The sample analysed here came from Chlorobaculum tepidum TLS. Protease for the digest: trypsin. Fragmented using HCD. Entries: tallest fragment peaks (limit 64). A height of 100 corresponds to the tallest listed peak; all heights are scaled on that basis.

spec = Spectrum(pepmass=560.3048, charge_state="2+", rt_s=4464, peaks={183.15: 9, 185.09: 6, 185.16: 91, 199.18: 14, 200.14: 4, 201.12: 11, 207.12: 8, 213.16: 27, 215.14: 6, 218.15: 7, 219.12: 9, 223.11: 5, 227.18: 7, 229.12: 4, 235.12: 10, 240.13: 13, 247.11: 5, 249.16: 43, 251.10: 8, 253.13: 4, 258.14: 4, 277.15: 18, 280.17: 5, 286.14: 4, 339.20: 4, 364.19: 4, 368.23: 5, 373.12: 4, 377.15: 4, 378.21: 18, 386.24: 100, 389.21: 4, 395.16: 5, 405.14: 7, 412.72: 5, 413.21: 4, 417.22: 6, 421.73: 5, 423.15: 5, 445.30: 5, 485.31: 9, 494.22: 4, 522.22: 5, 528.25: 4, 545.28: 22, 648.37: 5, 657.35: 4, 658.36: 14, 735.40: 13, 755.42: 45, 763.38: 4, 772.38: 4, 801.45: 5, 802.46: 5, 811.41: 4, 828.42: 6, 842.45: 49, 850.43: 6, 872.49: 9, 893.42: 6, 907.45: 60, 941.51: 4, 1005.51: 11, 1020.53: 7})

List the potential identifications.
VIGDSYVPAAK
How sure: very strong, 99%

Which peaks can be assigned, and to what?
386.24 y(4)
185.16 a(2)
907.45 y(9)
213.16 b(2)
735.40 y(7)
240.13 internal-PAA
201.12 y(2)-NH3
485.31 y(5)
251.10 internal-SY
1020.53 y(10)
218.15 y(2)
850.43 y(8)
423.15 internal-GDSY
223.11 internal-SY-CO
368.23 y(4)-H2O
648.37 y(6)
200.14 y(2)-H2O
286.14 internal-IGD
339.20 internal-VPAA
Likely interfering peptide: LYSPLQQNR, 2+, precursor 559.80. Ions: b(2) 277.15, b(3) 364.19, y(3) 417.22, y(4) 545.28, y(5) 658.36, y(6) 755.42, y(7) 842.45, y(8) 1005.51